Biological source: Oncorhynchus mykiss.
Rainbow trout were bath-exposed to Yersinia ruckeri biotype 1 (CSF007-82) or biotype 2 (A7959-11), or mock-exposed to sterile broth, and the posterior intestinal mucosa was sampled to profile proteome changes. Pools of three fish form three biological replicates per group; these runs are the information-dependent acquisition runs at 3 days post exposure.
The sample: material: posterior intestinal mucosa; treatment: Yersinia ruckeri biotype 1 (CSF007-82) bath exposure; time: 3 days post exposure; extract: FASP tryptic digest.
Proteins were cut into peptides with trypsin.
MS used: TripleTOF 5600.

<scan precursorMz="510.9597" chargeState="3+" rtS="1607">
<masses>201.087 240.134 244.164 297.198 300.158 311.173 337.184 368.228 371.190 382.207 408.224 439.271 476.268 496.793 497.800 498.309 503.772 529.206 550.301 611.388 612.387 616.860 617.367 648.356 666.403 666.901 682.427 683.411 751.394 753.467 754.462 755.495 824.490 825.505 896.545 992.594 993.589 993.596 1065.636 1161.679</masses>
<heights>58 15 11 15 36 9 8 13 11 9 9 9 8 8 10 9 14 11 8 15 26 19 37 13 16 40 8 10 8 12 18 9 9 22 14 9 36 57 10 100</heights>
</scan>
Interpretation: AEVAPAPAAAAPAKAPK (confident)
Modifications: none
Error: +0.5 ppm
Cleavages seen: 9 of 16
Fragment matches:
201.087,b2+
240.134,internal APA
244.164,y2+
300.158,b3+
311.173,internal APAA
337.184,internal APAP
368.228,internal APAK
371.190,b4+
382.207,internal PAAAA
408.224,internal PAPAA
496.793,y11++
611.388,y6+
682.427,y7+
753.467,y8+
824.490,y9+
992.594,y11+